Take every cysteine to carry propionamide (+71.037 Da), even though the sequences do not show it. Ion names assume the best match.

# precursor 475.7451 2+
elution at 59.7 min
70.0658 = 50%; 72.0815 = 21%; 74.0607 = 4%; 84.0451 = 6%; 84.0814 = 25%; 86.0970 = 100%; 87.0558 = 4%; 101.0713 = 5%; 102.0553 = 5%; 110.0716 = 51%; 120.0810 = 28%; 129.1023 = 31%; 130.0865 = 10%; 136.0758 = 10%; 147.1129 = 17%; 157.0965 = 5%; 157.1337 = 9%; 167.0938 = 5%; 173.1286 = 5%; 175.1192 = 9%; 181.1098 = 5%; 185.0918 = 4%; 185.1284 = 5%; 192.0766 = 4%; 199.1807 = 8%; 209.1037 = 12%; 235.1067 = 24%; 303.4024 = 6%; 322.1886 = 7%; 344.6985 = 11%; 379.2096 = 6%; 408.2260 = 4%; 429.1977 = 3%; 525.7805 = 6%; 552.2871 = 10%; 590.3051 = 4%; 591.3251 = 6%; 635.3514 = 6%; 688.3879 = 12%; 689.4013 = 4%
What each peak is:
147.1129 → y1 +K
591.3251 → y5
688.3879 → y6 +P
344.6985 → y6 2+
129.1023 → y1-H2O
130.0865 → y1-NH3
235.1067 → a2
429.1977 → internal PTET
70.0658 → Imm-P
74.0607 → Imm-T
84.0451 → Imm-E-H2O
84.0814 → Imm-K-NH3
86.0970 → Imm-L/I
102.0553 → Imm-E
120.0810 → Imm-F
Best candidate: DFPTETIK [0.90]
Elemental formula: C43H67N9O15
Theoretical neutral mass: 949.4757 Da
Precursor error: -0.0 ppm
Intensity explained: 61%
Backbone bonds with an ion: 3 of 7
Organism: Homo sapiens
Observed mass: 949.476 Da

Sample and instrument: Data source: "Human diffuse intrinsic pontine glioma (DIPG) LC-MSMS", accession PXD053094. Source organism: Homo sapiens. Experimental condition: material: anti-Flag immunoprecipitate from whole-cell lysate; extract: Flag affinity pull-down, SDS-PAGE gel bands. The peptides come from proteins digested with trypsin. Spectra from Q Exactive HF, fragmentation method HCD.